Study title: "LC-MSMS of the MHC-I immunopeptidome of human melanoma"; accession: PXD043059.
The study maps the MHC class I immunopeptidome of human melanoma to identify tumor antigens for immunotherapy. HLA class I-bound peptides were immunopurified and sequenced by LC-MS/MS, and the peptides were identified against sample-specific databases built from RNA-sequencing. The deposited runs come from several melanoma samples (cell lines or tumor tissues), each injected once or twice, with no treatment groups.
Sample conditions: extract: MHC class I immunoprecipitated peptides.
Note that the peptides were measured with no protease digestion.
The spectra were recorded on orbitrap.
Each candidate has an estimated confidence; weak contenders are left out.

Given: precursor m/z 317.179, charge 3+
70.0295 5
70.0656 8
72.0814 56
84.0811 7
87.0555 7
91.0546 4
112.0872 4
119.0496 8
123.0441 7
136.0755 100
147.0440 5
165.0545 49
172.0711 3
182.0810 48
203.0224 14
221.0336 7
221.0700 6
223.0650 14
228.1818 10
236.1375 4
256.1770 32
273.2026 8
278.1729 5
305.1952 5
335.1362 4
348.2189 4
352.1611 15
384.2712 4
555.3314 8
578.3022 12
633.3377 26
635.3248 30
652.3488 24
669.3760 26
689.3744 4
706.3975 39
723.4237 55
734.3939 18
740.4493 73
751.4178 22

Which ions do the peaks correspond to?
72.0814 is imm. V; 84.0811 is imm. K-NH3; 87.0555 is imm. N; 112.0872 is imm. R-NH3; 136.0755 is imm. Y; 172.0711 is int(GN); 182.0810 is y1+; 228.1818 is a2+; 256.1770 is b2+; 278.1729 is b5++; 384.2712 is b3+; 555.3314 is b5+; 652.3488 is b6-NH3+; 669.3760 is b6+; 751.4178 is b7-NH3+

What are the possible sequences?
RVKGNNVY
Estimated probability: 0.99

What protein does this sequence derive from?
Coatomer subunit alpha (COPA, P53621), residues 572 to 579.

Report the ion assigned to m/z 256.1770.
m/z 256.1770: b2+, the first 2 residues (RV), charge 1+.

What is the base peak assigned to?
Identity of m/z 136.0755: imm. Y - the immonium ion of tyrosine.